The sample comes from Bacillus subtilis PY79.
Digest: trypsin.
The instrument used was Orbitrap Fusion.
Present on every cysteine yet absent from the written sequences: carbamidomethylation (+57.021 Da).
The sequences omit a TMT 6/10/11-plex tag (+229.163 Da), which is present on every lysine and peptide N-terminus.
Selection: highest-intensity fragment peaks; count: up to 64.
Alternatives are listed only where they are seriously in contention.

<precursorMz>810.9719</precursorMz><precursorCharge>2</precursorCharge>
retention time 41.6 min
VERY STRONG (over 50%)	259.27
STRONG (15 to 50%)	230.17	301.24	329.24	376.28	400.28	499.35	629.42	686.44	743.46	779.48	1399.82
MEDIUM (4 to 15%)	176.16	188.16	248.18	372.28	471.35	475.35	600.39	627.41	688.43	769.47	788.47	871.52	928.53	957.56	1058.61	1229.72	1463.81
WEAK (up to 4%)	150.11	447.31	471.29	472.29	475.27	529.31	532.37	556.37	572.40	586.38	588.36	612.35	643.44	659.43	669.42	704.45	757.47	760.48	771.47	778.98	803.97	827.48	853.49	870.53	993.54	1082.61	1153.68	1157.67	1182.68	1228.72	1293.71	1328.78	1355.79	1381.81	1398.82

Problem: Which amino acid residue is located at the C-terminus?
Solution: K (lysine).

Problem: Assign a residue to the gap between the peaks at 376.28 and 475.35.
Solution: The residue matching the gap of 99.07 is valine (V), residue mass 99.07.

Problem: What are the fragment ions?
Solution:
y1 +K: 376.28
y2 +V: 475.35
y3 +G: 532.37
y4 +P: 629.42
y5 +G: 686.44
b1 +V: 329.24
b2 +A: 400.28
b3 +V: 499.35
b4 +T: 600.39
b6 +ST: 788.47
y7-64: 870.53
y8-64: 957.56
y9-64: 1058.61
y10-64: 1157.67
y11-64: 1228.72
b5-18: 669.42
b8-64: 928.53
b10-64: 1082.61
a1: 301.24
a2: 372.28
a3: 471.35
a4: 572.40
a6: 760.48
prec-64^2: 778.98
intact tag: 230.17

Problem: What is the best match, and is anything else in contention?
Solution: VAVTSTM(ox)GPGVK
ID confidence: 99%

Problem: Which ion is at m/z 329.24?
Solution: For m/z 329.24, the assignment is b1: the first residue (V), charge 1+.